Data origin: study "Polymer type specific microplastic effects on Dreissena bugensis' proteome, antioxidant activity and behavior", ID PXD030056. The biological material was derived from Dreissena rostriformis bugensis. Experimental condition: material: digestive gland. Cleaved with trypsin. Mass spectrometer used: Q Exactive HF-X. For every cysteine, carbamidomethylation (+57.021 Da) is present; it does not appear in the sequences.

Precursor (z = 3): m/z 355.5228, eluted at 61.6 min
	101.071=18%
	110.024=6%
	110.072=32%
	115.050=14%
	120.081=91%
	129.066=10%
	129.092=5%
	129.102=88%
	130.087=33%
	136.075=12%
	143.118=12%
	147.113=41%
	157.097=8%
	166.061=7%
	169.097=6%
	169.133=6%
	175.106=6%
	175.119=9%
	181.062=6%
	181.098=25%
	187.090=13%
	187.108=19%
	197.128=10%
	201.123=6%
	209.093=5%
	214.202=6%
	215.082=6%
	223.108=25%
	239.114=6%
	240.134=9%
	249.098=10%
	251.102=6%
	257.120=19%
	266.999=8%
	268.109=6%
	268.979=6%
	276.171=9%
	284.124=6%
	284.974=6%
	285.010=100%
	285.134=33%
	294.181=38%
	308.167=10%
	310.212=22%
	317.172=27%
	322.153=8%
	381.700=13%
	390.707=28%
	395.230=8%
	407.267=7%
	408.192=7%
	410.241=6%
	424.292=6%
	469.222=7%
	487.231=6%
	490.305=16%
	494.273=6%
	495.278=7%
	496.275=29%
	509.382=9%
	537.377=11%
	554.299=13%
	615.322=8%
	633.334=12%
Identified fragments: H immonium 110.072; F immonium 120.081; y1-18 129.102; y1-17 130.087; y1 147.113; y2-18 276.171; y2 294.181; y5-18^2+ 308.167; y5^2+ 317.172; y6-18^2+ 381.700; y6^2+ 390.707; y3 395.230; internal FHTT 487.231; y4 496.275; y5-18 615.322; y5 633.334
Rank 1: NGLFHTTFK
P(correct): 0.99
Elemental formula: C50H73N13O13 | Monoisotopic mass: 1063.5451 Da | Error: +1.4 ppm | Intensity explained: 45% | Backbone bonds with an ion: 6 of 8 | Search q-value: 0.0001 | Measured neutral mass: 1063.547 Da